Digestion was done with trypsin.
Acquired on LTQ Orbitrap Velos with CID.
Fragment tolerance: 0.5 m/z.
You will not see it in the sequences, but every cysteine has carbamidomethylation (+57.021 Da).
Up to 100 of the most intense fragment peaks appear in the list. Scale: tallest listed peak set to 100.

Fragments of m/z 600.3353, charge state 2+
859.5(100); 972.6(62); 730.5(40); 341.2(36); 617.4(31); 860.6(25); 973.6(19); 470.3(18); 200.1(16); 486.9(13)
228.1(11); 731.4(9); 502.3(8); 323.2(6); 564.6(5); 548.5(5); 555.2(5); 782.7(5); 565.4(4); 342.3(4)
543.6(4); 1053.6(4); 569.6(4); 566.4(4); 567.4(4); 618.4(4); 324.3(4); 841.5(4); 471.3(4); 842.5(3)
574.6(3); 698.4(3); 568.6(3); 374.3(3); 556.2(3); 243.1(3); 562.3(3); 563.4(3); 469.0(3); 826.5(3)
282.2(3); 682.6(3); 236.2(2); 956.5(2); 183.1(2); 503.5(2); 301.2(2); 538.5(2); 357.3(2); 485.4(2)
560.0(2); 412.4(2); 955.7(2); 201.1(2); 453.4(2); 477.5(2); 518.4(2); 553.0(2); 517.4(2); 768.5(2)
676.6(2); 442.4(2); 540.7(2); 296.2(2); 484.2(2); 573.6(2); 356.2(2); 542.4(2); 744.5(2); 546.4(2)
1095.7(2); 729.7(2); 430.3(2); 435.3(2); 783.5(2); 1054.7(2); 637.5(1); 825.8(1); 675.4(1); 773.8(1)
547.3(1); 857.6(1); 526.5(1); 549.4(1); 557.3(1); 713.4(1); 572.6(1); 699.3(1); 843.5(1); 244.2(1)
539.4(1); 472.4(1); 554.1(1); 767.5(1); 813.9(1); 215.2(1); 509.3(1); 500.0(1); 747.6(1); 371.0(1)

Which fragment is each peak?
m/z 374.3: y3
m/z 502.3: y4
m/z 617.4: y5
m/z 730.5: y6
m/z 859.5: y7
m/z 972.6: y8
m/z 486.9: y8++
m/z 228.1: b2
m/z 341.2: b3
m/z 470.3: b4
m/z 698.4: b6
m/z 826.5: b7
m/z 1053.6: b9
m/z 243.1: y2-NH3
m/z 841.5: y7-H2O
m/z 323.2: b3-H2O
m/z 200.1: a2
m/z 471.3: b4 13C
m/z 503.5: y4 13C
m/z 618.4: y5 13C
m/z 699.3: b6 13C
m/z 731.4: y6 13C
m/z 860.6: y7 13C
m/z 973.6: y8 13C
m/z 1054.7: b9 13C

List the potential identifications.
NLIEIDQNLK (confidence 99%)

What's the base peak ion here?
The peak at m/z 859.5 comes from y7, that is, the last 7 residues (EIDQNLK), charge 1+.

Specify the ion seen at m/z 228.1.
m/z: 228.1 | Ion: b2 | Description: the first 2 residues (NL), charge 1+